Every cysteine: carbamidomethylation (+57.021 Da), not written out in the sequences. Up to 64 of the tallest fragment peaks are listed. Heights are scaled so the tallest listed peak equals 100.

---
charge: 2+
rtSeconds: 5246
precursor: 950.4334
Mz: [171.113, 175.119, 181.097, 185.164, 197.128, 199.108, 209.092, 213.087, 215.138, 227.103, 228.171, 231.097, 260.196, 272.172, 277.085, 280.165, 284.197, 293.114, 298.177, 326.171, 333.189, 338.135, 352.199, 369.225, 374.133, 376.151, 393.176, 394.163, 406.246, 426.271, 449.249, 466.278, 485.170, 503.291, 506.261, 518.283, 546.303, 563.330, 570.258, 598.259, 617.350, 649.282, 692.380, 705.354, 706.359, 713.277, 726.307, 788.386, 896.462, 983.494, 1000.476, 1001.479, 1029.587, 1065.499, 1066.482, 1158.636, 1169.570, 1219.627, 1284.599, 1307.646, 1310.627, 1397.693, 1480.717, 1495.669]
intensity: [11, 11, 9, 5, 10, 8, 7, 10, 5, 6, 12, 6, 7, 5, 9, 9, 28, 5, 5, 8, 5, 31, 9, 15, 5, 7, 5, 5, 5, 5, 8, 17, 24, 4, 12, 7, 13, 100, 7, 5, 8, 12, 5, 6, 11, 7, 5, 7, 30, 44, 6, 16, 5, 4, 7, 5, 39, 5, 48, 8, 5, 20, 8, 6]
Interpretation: EPEM[+15.9949]IDWSGFEPPPPR (99%)
Bonds covered: 11 of 15
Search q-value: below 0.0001
Source protein: Uncharacterized protein (g.33582, A0A1B6FRK8)
Stretches of unproven order: E1-P2, E3-M4, G9-E11
Marked peaks:
175.119 → y1
199.108 → a2
209.092 → b2-H2O
227.103 → b2
272.172 → y2
277.085 → int. EM[+15.9949]
338.135 → b3-H2O
352.199 → y3-NH3
369.225 → y3
376.151 → int. M[+15.9949]ID
449.249 → y4-NH3
466.278 → y4
485.170 → b4-H2O
546.303 → y5-NH3
563.330 → y5
598.259 → b5-H2O
713.277 → b6-H2O
896.462 → y8
983.494 → y9
1169.570 → y10
1284.599 → y11
1397.693 → y12
1480.717 → y13-CH4SO

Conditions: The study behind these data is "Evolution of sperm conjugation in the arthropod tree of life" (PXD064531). The digesting enzyme was trypsin. Acquired on Orbitrap Fusion Lumos.